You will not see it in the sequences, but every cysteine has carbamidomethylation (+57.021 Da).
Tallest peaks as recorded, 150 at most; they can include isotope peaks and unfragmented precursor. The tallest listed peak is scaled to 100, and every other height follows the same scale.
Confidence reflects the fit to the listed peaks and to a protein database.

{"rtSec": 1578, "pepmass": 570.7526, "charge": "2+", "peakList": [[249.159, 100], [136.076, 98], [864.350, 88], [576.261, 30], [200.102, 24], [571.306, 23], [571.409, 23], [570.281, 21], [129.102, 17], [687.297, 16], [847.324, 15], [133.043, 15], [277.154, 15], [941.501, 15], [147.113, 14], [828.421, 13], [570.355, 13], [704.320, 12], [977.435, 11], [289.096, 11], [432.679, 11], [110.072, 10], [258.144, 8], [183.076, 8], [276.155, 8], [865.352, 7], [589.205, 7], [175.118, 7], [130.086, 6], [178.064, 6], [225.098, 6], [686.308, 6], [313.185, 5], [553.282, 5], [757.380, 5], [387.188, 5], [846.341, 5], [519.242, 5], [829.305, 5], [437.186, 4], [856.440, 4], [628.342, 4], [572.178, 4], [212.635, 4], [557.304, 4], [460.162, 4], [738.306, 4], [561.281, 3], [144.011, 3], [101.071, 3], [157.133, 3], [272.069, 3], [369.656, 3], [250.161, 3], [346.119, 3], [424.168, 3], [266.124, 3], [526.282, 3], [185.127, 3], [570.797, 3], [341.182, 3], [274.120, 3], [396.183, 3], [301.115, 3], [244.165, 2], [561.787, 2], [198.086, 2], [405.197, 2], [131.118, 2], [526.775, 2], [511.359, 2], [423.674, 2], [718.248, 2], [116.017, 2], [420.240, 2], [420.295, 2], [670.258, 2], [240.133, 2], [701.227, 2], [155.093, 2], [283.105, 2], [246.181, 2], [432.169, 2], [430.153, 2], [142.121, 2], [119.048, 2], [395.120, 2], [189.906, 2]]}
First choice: YICQGNEEK
How sure: 0.99
Elemental formula: C47H73N13O18S | Monoisotopic mass: 1139.4917 Da | Precursor mass error: -0.9 ppm | Organism: Mus musculus | Measured neutral mass: 1139.491 Da | Order taken from the database: none
Labelled peaks: 249.159 is a2, 136.076 is imm. Y, 864.350 is y7, 576.261 is y5, 129.102 is y1-H2O, 687.297 is y6-NH3, 133.043 is imm. C(cam), 277.154 is b2, 147.113 is y1, 704.320 is y6, 977.435 is y8, 289.096 is int(CQ), 432.679 is y7^2, 258.144 is y2-H2O, 276.155 is y2, 865.352 is y7 iso1, 130.086 is y1-NH3, 686.308 is y6-H2O, 387.188 is y3-H2O, 846.341 is y7-H2O, 519.242 is y4, 437.186 is b3, 460.162 is int(CQGN), 101.071 is imm. Q, 250.161 is a2 iso1, 346.119 is int(CQG), 424.168 is y7-NH3^2, 274.120 is int(IC), 301.115 is int(GNE), 405.197 is y3, 423.674 is y7-H2O^2, 283.105 is int(GNE-H2O), 430.153 is int(GNEE)

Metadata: This sample is of Mus musculus origin. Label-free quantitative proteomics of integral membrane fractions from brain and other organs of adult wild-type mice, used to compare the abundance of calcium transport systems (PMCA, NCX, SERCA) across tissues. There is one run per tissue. The sample: genotype: wild type; material: spleen; extract: integral membrane fraction (carbonate-extracted); time: adult. Digestion: trypsin.